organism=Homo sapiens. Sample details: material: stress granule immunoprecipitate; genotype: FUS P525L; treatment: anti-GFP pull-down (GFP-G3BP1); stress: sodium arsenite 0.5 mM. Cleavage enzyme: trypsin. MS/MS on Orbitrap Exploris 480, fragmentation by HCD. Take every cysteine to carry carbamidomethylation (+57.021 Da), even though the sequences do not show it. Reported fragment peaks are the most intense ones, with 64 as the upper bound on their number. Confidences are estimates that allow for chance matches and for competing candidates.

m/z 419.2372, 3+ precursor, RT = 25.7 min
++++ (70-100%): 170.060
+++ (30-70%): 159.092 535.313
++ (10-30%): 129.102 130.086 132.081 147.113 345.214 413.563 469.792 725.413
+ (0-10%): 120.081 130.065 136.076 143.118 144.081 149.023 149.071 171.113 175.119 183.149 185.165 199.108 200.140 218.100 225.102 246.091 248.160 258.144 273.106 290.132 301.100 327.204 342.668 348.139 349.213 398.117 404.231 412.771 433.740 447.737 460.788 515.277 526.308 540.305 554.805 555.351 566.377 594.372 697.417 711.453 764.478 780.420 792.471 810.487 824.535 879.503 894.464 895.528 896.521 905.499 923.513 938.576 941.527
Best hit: WMNIRPLPTK
Reliability: 0.99
Close rivals: nothing close
Modifications: none | Molecular formula: C58H94N16O13S | Theoretical neutral mass: 1254.6907 Da | Share of listed intensity explained: 50% | Backbone bonds with an ion: 8 of 9 | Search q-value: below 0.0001 | Protein: Zinc finger CCCH domain-containing protein 7A (ZC3H7A, Q8IWR0) | Precursor neutral mass: 1254.690 Da | Order not fixed by the main ion series: P6-L7
Peak labels:
- y1-H2O, 129.10
- y1-NH3, 130.09
- y1, 147.11
- imm W, 159.09
- int. PT-CO, 171.11
- int. PT, 199.11
- int. MN, 246.09
- y2, 248.16
- a2, 290.13
- y3-H2O, 327.20
- b5-NH3++, 342.67
- y3, 345.21
- y7++, 412.77
- precursor-NH3+++, 413.56
- b7-NH3++, 447.74
- y8-H2O++, 460.79
- y8++, 469.79
- int. MNIR, 515.28
- y9-H2O++, 526.31
- y9++, 535.31
- y5, 555.35
- y6, 711.45
- y7, 824.54
- b7-NH3, 894.46
- y8, 938.58